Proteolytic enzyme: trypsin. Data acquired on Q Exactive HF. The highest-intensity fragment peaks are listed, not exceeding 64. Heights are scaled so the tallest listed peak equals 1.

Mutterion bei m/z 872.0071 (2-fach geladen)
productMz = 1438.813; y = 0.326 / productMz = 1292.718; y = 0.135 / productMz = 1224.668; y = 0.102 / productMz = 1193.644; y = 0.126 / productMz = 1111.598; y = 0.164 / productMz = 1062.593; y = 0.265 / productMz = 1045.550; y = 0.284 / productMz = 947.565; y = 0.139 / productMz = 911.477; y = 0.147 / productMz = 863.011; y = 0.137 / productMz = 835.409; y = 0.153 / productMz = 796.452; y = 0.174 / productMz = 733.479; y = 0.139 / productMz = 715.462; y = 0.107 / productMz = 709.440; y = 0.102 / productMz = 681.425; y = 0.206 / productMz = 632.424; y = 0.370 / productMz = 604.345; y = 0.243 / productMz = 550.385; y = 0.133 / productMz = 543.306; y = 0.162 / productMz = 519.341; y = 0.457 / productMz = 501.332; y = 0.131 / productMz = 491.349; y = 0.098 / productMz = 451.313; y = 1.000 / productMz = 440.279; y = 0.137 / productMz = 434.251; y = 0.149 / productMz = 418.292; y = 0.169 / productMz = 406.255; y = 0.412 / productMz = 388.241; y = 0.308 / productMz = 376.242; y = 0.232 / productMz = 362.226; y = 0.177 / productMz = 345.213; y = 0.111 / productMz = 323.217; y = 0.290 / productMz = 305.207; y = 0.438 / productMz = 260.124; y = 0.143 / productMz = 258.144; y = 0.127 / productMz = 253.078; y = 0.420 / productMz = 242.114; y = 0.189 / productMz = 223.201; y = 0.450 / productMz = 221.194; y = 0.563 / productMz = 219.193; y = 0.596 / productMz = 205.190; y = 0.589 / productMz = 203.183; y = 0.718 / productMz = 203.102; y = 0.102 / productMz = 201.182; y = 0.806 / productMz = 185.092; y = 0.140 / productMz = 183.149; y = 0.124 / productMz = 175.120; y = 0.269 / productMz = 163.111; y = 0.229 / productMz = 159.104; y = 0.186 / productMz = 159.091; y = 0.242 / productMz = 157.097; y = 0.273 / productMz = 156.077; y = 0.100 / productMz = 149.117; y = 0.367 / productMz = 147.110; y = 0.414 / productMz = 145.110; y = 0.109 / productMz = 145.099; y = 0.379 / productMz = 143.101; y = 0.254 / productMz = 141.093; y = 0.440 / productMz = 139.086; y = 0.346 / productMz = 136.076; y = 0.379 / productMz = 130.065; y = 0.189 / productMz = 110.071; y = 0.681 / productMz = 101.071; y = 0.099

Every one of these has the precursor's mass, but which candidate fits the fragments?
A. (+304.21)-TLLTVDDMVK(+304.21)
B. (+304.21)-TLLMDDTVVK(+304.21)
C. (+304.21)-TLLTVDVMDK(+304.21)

(+304.21)-TLLTVDDMVK(+304.21) (A).

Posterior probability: 99%
Peaks accounted for:
| m/z | ion |
|---|---|
| 406.255 | b(1) |
| 451.313 | y(1) |
| 491.349 | a(2) |
| 501.332 | b(2)-H2O |
| 519.341 | b(2) |
| 550.385 | y(2) |
| 632.424 | b(3) |
| 681.425 | y(3) |
| 715.462 | b(4)-H2O |
| 733.479 | b(4) |
| 796.452 | y(4) |
| 863.011 | precursor-H2O^2 |
| 911.477 | y(5) |
| 947.565 | b(6) |
| 1062.593 | b(7) |
| 1111.598 | y(7) |
| 1193.644 | b(8) |
| 1224.668 | y(8) |
| 1292.718 | b(9) |